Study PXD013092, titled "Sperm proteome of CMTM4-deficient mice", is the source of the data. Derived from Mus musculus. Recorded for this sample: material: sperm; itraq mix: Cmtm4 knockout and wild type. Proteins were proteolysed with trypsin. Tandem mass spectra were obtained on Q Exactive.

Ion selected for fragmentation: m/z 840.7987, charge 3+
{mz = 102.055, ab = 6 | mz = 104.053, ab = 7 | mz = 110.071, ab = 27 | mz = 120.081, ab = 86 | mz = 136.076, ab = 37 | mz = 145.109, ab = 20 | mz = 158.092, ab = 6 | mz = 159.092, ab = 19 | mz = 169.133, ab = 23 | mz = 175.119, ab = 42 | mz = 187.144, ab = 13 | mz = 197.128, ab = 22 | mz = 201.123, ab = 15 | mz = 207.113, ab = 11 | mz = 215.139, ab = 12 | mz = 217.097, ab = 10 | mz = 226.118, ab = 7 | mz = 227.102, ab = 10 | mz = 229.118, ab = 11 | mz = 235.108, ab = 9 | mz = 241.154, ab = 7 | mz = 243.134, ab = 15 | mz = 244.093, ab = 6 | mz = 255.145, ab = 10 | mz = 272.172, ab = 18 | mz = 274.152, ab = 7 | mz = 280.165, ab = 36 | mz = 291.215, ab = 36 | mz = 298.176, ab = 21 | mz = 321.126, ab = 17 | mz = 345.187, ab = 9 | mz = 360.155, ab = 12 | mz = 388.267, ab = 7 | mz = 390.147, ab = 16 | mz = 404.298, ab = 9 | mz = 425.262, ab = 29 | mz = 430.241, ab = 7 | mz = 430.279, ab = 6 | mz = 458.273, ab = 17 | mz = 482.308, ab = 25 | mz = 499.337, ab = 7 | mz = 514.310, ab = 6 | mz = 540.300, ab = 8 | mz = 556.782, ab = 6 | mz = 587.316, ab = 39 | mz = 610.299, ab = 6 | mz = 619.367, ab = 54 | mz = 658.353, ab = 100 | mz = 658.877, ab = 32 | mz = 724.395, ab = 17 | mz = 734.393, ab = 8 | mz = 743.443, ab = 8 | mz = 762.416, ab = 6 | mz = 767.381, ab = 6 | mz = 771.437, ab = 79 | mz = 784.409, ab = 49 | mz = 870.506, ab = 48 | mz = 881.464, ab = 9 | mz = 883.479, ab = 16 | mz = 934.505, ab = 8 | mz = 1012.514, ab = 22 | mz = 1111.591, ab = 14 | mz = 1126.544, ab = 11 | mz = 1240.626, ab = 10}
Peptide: [+144.1021]-EALEALVPVTIEVEVPFDLHR (99%)
Modifications: an iTRAQ 4-plex tag on the N-terminus
Mass error: -0.6 ppm
Matched intensity: 66%
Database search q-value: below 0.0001
Protein: Vigilin (Hdlbp, Q8VDJ3)
Location: 965-985
Protein's organism: Mus musculus
Observed mass: 2519.374 Da
Order not shown by the fragments: P8-I11, P16-D18, L19-H20
Identified fragments: y1 at 175.119; y3 at 425.262; y6 at 784.409; y7 at 883.479; y8 at 1012.514; y9 at 1111.591; y10 at 1240.626; b1 at 274.152; b2 at 345.187; b3 at 458.273; b4 at 587.316; b5 at 658.353; b6 at 771.437; b7 at 870.506; y1-NH3 at 158.092; y6-NH3 at 767.381; a3 at 430.279; a6 at 743.443; int. VP-CO at 169.133; int. TI-CO at 187.144; int. VP at 197.128; int. VT at 201.123; int. TI at 215.139; int. EV at 229.118; int. LE at 243.134; int. PVT-H2O at 280.165; int. PVT at 298.176; int. PFD at 360.155; int. PVTIE at 540.300; int. PFDLH at 610.299; E immonium at 102.055; H immonium at 110.071; F immonium at 120.081; intact tag at 145.109